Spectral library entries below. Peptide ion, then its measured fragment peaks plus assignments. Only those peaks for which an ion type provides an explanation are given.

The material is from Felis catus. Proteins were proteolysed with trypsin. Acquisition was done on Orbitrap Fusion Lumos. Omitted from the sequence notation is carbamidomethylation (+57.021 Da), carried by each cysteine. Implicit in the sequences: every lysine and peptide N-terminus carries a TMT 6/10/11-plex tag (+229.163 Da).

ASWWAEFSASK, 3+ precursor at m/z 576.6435
m/z: 102.05 | y: 10 | id: imm. E
m/z: 120.08 | y: 84 | id: imm. F
m/z: 159.09 | y: 25 | id: imm. W
m/z: 173.09 | y: 4 | id: int AE-28
m/z: 201.09 | y: 16 | id: int AE
m/z: 207.11 | y: 8 | id: int FS-28
m/z: 217.10 | y: 7 | id: int FS-18
m/z: 230.17 | y: 37 | id: cleaved tag
m/z: 235.11 | y: 5 | id: int FS
m/z: 273.21 | y: 5 | id: a1
m/z: 301.21 | y: 11 | id: b1
m/z: 376.28 | y: 58 | id: y1
m/z: 388.24 | y: 23 | id: b2
m/z: 463.31 | y: 100 | id: y2
m/z: 534.34 | y: 83 | id: y3
m/z: 546.32 | y: 14 | id: a3
m/z: 556.31 | y: 4 | id: b3-18
m/z: 574.32 | y: 73 | id: b3
m/z: 603.36 | y: 7 | id: y4-18
m/z: 621.38 | y: 91 | id: y4
m/z: 732.40 | y: 18 | id: a4
m/z: 760.40 | y: 78 | id: b4
m/z: 768.44 | y: 36 | id: y5
m/z: 831.43 | y: 73 | id: b5
m/z: 879.47 | y: 6 | id: y6-18
m/z: 897.48 | y: 12 | id: y6
m/z: 932.48 | y: 13 | id: a6
m/z: 960.47 | y: 85 | id: b6
m/z: 968.52 | y: 4 | id: y7
Estimated confidence: confident, 99%